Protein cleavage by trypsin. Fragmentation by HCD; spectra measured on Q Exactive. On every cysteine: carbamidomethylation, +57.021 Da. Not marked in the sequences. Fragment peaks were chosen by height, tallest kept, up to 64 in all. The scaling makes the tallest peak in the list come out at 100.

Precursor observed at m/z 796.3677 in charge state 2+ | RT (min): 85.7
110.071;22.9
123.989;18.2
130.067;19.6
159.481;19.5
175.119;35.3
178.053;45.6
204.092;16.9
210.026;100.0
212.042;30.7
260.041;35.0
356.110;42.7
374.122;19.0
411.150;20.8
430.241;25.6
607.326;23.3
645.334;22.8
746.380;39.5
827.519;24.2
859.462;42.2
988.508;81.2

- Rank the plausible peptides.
  EEDMVELTSQGPTR, 0.99

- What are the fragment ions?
  988.51 is y9 | 356.11 is b3-H2O | 859.46 is y8 | 746.38 is y7 | 175.12 is y1 | 430.24 is y4 | 645.33 is y6 | 374.12 is b3

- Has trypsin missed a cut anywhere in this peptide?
  None.

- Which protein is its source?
  Pentacotripeptide-repeat region of PRORP domain-containing protein (LtaPh_2017200, A0A640KET7, Leishmania tarentolae), residues 913 to 926.

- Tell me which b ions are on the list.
  b3.